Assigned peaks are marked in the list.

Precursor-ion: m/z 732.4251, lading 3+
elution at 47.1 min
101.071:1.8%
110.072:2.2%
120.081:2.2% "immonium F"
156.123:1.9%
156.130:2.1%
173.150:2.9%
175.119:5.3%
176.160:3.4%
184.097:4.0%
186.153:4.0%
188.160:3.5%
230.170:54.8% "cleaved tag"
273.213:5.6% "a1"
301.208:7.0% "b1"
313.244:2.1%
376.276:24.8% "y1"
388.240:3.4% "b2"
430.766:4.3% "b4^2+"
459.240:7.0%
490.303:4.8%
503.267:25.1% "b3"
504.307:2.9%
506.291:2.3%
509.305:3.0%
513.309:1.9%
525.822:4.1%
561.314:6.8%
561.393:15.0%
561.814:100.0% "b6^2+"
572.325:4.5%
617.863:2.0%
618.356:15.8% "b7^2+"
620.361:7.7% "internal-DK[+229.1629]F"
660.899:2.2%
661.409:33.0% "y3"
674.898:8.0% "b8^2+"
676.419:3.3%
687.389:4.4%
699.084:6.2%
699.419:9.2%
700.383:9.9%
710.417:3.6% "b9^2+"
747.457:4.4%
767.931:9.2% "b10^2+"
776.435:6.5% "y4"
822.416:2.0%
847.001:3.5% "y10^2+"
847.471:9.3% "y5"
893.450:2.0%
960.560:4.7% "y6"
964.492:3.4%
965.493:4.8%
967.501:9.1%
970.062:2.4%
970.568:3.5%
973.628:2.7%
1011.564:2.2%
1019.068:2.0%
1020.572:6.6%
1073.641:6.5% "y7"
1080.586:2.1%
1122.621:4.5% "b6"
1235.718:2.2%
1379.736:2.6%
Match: [+229.1629]-ASDK[+229.1629]FDIIADGK[+100.0160]K[+229.1629]
Confidence: 90%
Molecular formula: C90[13C]12H166N19[15N]3O30; Error: +3.7 ppm; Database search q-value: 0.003; Protein match: Titin (Ttn, A2ASS6); Protein's organism: Mus musculus; Precursor neutral mass: 2194.253 Da; Residues whose order the peaks leave open: F5-D6, G11-K12

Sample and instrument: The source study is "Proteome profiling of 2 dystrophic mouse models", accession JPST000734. Sampled organism(s): Mus musculus. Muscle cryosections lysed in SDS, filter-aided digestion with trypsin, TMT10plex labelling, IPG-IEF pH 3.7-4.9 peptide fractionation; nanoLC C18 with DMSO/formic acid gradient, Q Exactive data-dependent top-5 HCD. Sample details: strain: C57BL/6 background; material: tibialis anterior muscle; health: mixed: healthy and Duchenne muscular dystrophy models; time: 16 weeks of age; multiplexed genotypes: wild type, mdx, mdx52 (3 mice each); fraction: IEF fraction 34. The peptides result from digestion with trypsin. Run on Q Exactive, fragmented with HCD.